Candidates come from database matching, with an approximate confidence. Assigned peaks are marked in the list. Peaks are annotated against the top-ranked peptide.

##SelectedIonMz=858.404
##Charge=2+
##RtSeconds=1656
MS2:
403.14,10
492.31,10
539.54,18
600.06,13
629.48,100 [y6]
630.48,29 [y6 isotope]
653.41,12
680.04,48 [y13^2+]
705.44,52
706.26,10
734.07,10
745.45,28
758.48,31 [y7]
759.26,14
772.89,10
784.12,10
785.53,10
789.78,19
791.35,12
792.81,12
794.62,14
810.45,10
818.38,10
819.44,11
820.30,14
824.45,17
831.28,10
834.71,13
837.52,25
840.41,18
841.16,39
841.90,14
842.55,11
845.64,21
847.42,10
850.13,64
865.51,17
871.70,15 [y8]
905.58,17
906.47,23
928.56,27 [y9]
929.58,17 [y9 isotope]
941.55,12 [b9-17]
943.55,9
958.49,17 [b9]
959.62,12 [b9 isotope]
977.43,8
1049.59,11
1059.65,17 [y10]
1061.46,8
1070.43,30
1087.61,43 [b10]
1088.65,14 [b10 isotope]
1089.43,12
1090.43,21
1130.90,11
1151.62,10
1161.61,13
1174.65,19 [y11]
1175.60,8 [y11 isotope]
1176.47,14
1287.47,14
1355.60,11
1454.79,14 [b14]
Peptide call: NNEALDMGLEPAQASR, confident
Calculated monoisotopic mass: 1714.7944 Da; Intensity explained: 35%; Bonds covered: 8 of 15; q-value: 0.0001; Protein match: DNA-directed RNA polymerase subunit beta' (rpoC, A0ABT5US91); Protein positions: 1079-1094; Order taken from the database: N1-E3, A4-L5, P11-A14, S15-R16

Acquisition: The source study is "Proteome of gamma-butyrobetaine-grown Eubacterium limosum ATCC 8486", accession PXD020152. Taxon: Eubacterium limosum. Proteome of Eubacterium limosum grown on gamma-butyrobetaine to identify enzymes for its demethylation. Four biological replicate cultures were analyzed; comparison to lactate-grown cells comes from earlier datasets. Conditions of this sample: strain: ATCC 8486; genome: CP019962.1; material: cells; treatment: gamma-butyrobetaine as growth substrate; dose: 50 mM; medium: defined anaerobic low salt medium. The peptides result from digestion with trypsin. MS used: Orbitrap Fusion. Low-resolution MS/MS; allow 0.5 m/z on fragment masses.